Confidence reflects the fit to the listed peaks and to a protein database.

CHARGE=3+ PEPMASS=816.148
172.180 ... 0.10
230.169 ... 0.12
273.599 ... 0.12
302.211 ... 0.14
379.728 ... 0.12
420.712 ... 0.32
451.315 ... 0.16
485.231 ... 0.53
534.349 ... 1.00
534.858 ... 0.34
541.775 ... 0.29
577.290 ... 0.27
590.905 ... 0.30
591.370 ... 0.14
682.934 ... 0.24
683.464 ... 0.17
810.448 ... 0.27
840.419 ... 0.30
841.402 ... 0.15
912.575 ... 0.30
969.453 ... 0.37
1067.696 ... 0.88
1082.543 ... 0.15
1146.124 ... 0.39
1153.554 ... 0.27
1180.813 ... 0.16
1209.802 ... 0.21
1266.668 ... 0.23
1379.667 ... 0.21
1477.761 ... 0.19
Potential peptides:
- [+304.2071]-RVC[+47.9847]EEIAIIPSK[+304.2071]K[+304.2071] | fairly confident, 85%
Modified residues: a TMTpro tag on the N-terminus, trioxidation on C3, a TMTpro tag on K12 and a TMTpro tag on K13
Elemental formula: C89[13C]21H191N21[15N]6O31S
Calculated mass: 2445.4447 Da
Bond coverage: 7 of 12
Stretches of unproven order: R1-E4, P10-K12
Annotation: b4 2+ 420.712; y1 451.315; b5 2+ 485.231; y4 2+ 534.349; b6 2+ 541.775; b7 2+ 577.290; y5 2+ 590.905; b4 840.419; b5 969.453; y4 1067.696; b6 1082.543; y5 1180.813; b8 1266.668

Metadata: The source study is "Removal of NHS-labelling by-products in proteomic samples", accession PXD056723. The study's record names Homo sapiens and Bos taurus. Sample details: strain: Expi293; material: cell line tryptic peptides; treatment: Tris quench. Protease: trypsin. MS2 spectra: HCD, acquired on Orbitrap Ascend.